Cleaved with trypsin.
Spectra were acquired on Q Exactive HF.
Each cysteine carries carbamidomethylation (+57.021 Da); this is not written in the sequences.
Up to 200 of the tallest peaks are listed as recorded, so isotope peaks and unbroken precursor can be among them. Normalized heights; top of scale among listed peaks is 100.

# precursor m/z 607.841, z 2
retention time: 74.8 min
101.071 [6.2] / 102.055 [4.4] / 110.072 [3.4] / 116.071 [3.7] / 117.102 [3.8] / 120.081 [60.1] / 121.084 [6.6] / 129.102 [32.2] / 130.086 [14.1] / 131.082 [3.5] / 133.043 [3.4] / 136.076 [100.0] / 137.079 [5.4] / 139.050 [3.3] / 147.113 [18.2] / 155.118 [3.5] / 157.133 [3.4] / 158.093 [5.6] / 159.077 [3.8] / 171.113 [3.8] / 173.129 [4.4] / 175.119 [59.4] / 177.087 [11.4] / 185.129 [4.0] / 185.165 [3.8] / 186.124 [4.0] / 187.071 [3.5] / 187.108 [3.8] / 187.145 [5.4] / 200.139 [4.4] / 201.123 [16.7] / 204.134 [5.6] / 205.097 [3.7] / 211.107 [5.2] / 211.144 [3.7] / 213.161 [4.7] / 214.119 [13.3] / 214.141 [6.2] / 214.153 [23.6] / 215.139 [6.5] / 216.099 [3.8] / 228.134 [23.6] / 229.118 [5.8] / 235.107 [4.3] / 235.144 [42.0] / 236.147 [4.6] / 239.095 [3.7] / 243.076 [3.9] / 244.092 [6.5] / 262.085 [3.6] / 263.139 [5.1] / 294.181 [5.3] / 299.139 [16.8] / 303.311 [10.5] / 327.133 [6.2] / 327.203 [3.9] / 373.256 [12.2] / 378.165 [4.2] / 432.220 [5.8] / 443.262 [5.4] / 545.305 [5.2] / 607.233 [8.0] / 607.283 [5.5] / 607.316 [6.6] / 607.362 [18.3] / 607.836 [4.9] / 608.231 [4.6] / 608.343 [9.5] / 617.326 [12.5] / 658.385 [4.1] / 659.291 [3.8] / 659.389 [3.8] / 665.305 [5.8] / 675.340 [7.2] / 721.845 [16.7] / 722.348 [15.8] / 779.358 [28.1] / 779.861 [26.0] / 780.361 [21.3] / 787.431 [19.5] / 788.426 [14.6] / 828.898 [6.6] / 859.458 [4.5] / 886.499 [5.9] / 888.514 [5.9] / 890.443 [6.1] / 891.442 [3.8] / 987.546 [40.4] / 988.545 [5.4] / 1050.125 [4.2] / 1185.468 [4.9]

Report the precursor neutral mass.
A neutral mass of 1213.667 Da follows from (m/z − 1.00728) × 2.

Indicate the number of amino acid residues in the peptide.
It has 11 residues.

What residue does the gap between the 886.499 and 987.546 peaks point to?
Gap of 101.047 observed, consistent with residue mass 101.048 for threonine (T).

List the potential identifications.
VQTVELLGAER
Reliability: 99%

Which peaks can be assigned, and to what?
175.12 is y1 +R; 432.22 is y4 +GAE; 545.31 is y5 +L; 658.39 is y6 +L; 787.43 is y7 +E; 886.50 is y8 +V; 987.55 is y9 +T; 228.13 is b2 +VQ; 158.09 is y1-NH3; 211.11 is b2-NH3; 200.14 is a2; 607.84 is precursor 2+; 101.07 is immonium Q; 102.06 is immonium E; 988.55 is y9 iso1

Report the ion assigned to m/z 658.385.
That peak, m/z 658.385, is y6: the last 6 residues (LLGAER), charge 1+.